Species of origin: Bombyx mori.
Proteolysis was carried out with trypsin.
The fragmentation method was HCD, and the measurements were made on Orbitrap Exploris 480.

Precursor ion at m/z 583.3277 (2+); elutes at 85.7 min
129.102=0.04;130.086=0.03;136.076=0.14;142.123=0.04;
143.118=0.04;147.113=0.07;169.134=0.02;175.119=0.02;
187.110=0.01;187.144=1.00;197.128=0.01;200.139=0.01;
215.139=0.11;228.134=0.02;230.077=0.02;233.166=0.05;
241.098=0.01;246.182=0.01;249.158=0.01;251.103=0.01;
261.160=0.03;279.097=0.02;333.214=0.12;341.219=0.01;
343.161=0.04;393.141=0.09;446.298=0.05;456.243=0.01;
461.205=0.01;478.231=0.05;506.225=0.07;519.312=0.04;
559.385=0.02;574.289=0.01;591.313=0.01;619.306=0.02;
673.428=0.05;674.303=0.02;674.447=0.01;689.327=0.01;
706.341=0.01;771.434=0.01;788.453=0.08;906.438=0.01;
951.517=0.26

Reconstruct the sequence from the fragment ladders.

Neutral mass 1164.641 Da (precursor m/z 583.3277, 2+).

Starting from water plus a proton (19.018), the y series reads from the C-terminus:
y1 147.113: +128.095 = K
y2 246.182: +99.069 = V
y3 333.214: +87.032 = S
y4 446.298: +113.084 = L/I
y5 559.385: +113.087 = L/I
y6 673.428: +114.043 = N
y7 788.453: +115.025 = D
y8 951.517: +163.064 = Y
From the last y ion to the whole peptide (MH+): 214.13 = a gap, perhaps L/I + T

So far the sequence reads <214.13>YDNLLSVK, with masses in place of the unread parts. I and L are not distinguished.

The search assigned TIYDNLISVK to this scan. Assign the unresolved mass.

Gap 214.13 -> TI (214.132)
Whole peptide: calculated 1164.639 Da, measured 1164.641.

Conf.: 0.99
Fragment matches: 147.11 y1+ +K, 246.18 y2+ +V, 333.21 y3+ +S, 446.30 y4+ +I, 559.39 y5+ +L, 673.43 y6+ +N, 788.45 y7+ +D, 951.52 y8+ +Y, 215.14 b2+ +TI, 129.10 y1-H2O+, 130.09 y1-NH3+, 771.43 y7-NH3+, 197.13 b2-H2O+, 187.14 a2+, 187.11 int. SV, 200.14 int. NL-CO, 228.13 int. NL, 230.08 int. DN, 251.10 int. YD-CO, 279.10 int. YD, 341.22 int. NLI, 343.16 int. DNL, 393.14 int. YDN, 456.24 int. DNLI, 506.23 int. IYDN, 136.08 immonium Y